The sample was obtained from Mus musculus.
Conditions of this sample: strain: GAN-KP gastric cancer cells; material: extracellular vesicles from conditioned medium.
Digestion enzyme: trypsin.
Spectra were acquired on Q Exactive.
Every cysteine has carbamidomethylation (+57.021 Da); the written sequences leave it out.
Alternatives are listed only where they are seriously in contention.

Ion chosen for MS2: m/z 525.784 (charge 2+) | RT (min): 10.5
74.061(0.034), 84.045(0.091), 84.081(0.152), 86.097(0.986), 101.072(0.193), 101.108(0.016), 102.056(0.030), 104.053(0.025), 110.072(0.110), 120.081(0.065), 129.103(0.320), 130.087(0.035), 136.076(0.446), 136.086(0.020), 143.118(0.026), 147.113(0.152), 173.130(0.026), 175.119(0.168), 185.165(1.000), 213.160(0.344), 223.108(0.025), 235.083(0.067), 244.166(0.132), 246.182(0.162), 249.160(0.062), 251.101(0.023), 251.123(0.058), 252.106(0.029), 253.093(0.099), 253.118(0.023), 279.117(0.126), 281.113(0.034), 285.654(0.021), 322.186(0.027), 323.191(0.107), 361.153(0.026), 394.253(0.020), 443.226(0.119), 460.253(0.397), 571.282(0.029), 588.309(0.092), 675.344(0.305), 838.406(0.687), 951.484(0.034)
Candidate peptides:
#1 VIYSQPSTR 99%
PTMs: none | Calculated mass: 1049.5506 Da | Intensity explained: 72% | Cleavages seen: 6 of 8 | Protein's organism: Mus musculus | Precursor neutral mass: 1049.553 Da | Order not fixed by the main ion series: P6-T8
Fragment assignments:
74.061(0.034) (imm(T)), 84.045(0.091) (imm(Q-NH3)), 84.081(0.152) (?), 86.097(0.986) (imm(L/I)), 101.072(0.193) (imm(Q)), 101.108(0.016) (?), 102.056(0.030) (?), 104.053(0.025) (?), 110.072(0.110) (?), 120.081(0.065) (?), 129.103(0.320) (?), 130.087(0.035) (?), 136.076(0.446) (imm(Y)), 136.086(0.020) (?), 143.118(0.026) (?), 147.113(0.152) (?), 173.130(0.026) (?), 175.119(0.168) (y1+), 185.165(1.000) (a2+), 213.160(0.344) (b2+), 223.108(0.025) (YS-CO internal), 235.083(0.067) (?), 244.166(0.132) (?), 246.182(0.162) (?), 249.160(0.062) (?), 251.101(0.023) (YS internal), 251.123(0.058) (?), 252.106(0.029) (?), 253.093(0.099) (?), 253.118(0.023) (?), 279.117(0.126) (?), 281.113(0.034) (?), 285.654(0.021) (y5-H2O++), 322.186(0.027) (?), 323.191(0.107) (?), 361.153(0.026) (?), 394.253(0.020) (?), 443.226(0.119) (y4-NH3+), 460.253(0.397) (y4+), 571.282(0.029) (y5-NH3+), 588.309(0.092) (y5+), 675.344(0.305) (y6+), 838.406(0.687) (y7+), 951.484(0.034) (y8+)